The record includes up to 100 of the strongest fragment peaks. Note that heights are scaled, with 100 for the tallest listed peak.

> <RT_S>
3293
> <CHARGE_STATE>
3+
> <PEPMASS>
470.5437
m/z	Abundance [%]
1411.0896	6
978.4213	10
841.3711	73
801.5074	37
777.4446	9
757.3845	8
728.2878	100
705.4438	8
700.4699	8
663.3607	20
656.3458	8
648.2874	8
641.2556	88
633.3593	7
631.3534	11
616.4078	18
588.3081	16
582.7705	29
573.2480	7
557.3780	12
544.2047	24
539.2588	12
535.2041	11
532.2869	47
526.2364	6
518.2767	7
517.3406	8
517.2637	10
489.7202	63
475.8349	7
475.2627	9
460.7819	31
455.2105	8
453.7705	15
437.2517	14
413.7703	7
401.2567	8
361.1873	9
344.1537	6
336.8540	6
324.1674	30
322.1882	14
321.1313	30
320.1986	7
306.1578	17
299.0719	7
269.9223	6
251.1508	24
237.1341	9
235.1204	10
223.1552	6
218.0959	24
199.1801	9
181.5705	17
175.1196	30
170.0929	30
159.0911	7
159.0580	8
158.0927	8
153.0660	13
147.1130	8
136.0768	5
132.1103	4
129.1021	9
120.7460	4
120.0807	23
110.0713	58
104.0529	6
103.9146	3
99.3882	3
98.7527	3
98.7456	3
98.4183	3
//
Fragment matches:
  104.0529 immonium M
  110.0713 immonium H
  120.0807 immonium F
  158.0927 y1-NH3
  175.1196 y1
  218.0959 a2
  223.1552 int. HL-CO
  237.1341 int. VH
  251.1508 int. HL
  306.1578 int. SVH-H2O
  321.1313 y4(2+)
  322.1882 y2
  324.1674 int. SVH
  437.2517 int. SVHL
  455.2105 int. MSVH
  489.7202 y7(2+)
  539.2588 y8(2+)
  544.2047 y3
  582.7705 y9(2+)
  641.2556 y4
  648.2874 y10(2+)
  728.2878 y5
  841.3711 y6
Proposed peptide: NMSVHLSPC[+119.0041]FR - strong, 90%
Mods: cysteinylation on C9; Chemical formula: C58H92N18O17S3; Monoisotopic mass: 1408.6050 Da; Precursor mass error: +3.0 ppm; Intensity explained: 57%; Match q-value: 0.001; Protein: Small ribosomal subunit protein uS17 (RPS11, P62280); Location: 108-118; Taxon: Homo sapiens; Precursor neutral mass: 1408.609 Da; Order not fixed by the main ion series: none

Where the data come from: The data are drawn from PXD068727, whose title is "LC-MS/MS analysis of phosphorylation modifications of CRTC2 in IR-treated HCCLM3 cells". Material from Homo sapiens was analysed. Cleaved with trypsin. Run on Orbitrap Eclipse, fragmented with HCD.